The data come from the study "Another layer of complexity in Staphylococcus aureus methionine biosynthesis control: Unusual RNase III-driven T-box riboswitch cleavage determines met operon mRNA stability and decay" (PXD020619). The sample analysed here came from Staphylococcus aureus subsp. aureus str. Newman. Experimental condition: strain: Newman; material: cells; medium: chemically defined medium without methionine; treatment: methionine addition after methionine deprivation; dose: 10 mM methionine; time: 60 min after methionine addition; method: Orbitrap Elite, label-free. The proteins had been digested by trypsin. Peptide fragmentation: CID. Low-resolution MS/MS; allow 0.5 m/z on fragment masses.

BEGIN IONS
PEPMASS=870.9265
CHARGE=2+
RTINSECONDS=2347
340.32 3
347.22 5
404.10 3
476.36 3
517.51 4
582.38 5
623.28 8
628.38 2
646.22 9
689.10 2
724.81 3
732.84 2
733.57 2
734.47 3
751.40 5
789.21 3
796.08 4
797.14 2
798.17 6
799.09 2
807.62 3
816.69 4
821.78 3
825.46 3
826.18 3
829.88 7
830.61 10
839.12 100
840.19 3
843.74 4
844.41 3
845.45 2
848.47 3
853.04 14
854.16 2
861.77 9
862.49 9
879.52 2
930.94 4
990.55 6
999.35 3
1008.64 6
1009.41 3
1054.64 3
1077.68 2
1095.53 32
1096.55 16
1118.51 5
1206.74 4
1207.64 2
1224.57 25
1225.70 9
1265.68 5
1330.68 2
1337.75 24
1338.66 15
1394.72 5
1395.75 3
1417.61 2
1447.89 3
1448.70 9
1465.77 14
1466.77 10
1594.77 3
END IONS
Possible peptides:
  M[Oxidation]KQLESEQQFESLK, 99%
Mods: oxidation on M1; Molecular formula: C74H121N19O27S; Bonds covered: 11 of 13; Protein match: Thioredoxin homolog (NWMN_1637, A0A0H3K931); Residues: 1-14
Annotation:
- y9, 1095.53
- y10, 1224.57
- y11, 1337.75
- y9 isotope, 1096.55
- y11 isotope, 1338.66
- y12, 1465.77
- y12 isotope, 1466.77
- parent-H2O(2+), 861.77
- y10 isotope, 1225.70
- y12-NH3, 1448.70
- b5, 646.22
- y5, 623.28
- y8, 1008.64
- b9, 1118.51
- b11, 1394.72
- y3, 347.22
- b10, 1265.68
- y6, 751.40
- b4, 517.51
- y10-H2O, 1206.74
- b3, 404.10
- b11 isotope, 1395.75
- b13, 1594.77
- y4, 476.36
- y12-H2O, 1447.89
- b7-H2O, 844.41
- y6-NH3, 734.47
- y9-H2O, 1077.68
- b5-H2O, 628.38
- y7, 879.52